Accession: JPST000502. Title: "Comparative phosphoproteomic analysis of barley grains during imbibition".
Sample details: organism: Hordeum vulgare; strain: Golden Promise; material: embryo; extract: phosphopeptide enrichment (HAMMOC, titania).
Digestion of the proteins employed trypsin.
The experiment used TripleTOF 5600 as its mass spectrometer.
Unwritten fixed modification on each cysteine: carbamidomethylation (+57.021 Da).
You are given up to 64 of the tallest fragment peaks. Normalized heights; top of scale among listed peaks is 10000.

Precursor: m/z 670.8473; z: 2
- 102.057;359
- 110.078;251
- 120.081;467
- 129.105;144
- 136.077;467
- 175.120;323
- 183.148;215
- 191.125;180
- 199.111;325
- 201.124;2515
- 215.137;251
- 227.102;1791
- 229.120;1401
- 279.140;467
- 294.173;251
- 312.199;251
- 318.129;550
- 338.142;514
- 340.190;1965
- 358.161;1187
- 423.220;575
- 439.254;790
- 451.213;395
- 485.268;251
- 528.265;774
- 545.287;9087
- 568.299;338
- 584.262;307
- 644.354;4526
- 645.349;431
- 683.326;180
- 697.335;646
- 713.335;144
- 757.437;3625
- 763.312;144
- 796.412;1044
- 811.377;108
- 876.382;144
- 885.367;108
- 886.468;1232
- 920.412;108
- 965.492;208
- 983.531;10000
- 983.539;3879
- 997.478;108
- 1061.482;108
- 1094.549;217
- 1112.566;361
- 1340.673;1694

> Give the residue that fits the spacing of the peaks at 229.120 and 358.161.
gap=129.041; residue=glutamate (E); residue mass=129.043

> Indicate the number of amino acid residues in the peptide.
The peptide is 11 residues long.

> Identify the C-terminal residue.
The residue is arginine (R).

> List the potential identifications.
{"DIEPEIVPLCR": 0.99}

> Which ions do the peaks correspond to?
175.120 y1+; 545.287 y4+; 644.354 y5+; 757.437 y6+; 886.468 y7+; 983.531 y8+; 1112.566 y9+; 229.120 b2+; 358.161 b3+; 584.262 b5+; 697.335 b6+; 796.412 b7+; 318.129 y2-NH3+; 528.265 y4-NH3+; 1094.549 y9-H2O+; 201.124 a2+; 227.102 int. EP; 439.254 int. PEIV; 102.057 Imm-E

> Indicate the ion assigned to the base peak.
At m/z 983.531: y8+, corresponding to the last 8 residues (PEIVPLCR), charge 1+.

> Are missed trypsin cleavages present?
It has none.